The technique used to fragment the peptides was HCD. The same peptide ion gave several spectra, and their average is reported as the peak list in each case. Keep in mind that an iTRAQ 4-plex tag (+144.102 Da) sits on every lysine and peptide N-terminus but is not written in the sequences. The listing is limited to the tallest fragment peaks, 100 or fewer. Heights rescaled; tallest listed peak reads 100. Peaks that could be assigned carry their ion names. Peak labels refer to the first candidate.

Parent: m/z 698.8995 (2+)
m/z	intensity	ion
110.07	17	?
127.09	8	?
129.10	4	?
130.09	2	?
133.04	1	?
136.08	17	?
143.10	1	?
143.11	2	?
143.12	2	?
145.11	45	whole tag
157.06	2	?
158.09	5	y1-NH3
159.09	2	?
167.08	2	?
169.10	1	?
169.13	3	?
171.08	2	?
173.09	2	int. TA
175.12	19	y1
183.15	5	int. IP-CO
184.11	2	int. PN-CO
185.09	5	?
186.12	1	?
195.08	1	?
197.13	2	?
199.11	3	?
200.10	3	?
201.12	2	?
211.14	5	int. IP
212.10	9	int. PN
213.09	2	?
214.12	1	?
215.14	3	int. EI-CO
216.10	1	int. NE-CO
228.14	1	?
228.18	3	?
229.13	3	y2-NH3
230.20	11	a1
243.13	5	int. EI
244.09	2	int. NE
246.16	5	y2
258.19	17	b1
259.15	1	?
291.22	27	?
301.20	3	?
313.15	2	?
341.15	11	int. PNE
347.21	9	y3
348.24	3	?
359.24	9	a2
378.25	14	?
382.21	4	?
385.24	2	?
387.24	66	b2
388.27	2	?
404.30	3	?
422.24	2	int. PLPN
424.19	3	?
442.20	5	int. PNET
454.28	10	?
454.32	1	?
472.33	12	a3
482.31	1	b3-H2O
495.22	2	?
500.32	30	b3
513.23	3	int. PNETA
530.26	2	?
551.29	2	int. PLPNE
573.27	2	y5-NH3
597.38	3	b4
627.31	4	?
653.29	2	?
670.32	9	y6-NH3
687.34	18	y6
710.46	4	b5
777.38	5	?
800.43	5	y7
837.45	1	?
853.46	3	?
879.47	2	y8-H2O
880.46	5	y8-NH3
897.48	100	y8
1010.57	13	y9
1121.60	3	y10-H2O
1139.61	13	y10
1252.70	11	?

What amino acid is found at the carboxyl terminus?
Arginine, symbol R.

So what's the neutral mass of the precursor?
That works out to 1395.784 Da: (m/z − 1.00728) × 2.

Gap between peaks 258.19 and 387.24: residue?
The observed gap, 129.05, agrees with the residue mass of glutamate (E), 129.04.

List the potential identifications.
IEIPLPNETAR (99%)